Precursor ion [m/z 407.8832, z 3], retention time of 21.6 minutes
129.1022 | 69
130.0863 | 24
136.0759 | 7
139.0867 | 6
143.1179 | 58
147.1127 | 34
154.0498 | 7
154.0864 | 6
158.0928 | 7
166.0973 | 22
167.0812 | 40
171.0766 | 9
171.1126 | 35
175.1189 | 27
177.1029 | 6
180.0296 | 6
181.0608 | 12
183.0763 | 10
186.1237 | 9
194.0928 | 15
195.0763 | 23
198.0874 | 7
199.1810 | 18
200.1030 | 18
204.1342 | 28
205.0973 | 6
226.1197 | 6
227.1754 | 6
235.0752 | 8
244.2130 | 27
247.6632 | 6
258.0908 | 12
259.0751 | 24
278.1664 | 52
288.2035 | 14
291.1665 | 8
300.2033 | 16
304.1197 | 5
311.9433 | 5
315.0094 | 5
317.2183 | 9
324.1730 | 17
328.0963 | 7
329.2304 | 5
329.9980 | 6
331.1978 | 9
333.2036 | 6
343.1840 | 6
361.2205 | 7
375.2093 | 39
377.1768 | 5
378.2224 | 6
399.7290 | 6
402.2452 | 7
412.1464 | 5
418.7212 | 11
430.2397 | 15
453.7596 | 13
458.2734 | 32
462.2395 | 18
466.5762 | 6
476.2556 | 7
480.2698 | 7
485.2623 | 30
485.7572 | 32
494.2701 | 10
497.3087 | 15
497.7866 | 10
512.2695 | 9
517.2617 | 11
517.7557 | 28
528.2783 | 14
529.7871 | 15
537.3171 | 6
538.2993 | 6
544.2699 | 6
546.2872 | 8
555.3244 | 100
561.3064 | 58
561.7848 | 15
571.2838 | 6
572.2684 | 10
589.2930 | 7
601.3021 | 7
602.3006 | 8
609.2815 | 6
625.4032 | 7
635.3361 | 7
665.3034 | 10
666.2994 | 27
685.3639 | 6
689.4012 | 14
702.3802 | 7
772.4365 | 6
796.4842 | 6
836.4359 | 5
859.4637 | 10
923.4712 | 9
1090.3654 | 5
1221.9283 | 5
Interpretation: VAQSM(ox)KPM(ox)LGK
Assignment confidence: 0.99
Elemental formula: C51H92N14O16S2
Error: +1.7 ppm
Matched intensity: 33%
Bonds covered: 9 of 10
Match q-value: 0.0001
Source protein: Uncharacterized protein (EHI_083620, C4M946)
Position in protein: 1044-1054
Measured neutral mass: 1220.628 Da
Ions assigned: y1-H2O 129.1022, y5 561.3064, a2 143.1179, b2 171.1126, y1 147.1127, y2 204.1342, y9-NH3++ 517.7557, y1-NH3 130.0863, y8++ 462.2395, y8-CH4SO++ 430.2397, y5-CH4SO 497.3087, y10-CH4SO++ 529.7871, y10++ 561.7848, y6 689.4012, y7++ 418.7212, y9-H2O++ 517.2617, y8 923.4712, y3 317.2183, y2-H2O 186.1237, y6-CH4SO 625.4032, y7-CH4SO 772.4365, y7 836.4359

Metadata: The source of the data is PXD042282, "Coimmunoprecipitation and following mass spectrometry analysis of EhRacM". The sample was prepared from Entamoeba histolytica HM-1:IMSS. Sample details: strain: HM-1:IMSS; material: trophozoites; genotype: empty vector (pEhEx-HA mock); treatment: DSP crosslinking; medium: BIS medium; extract: anti-HA co-immunoprecipitation eluate. The proteins were cleaved with trypsin. Instrument: Orbitrap Fusion Lumos.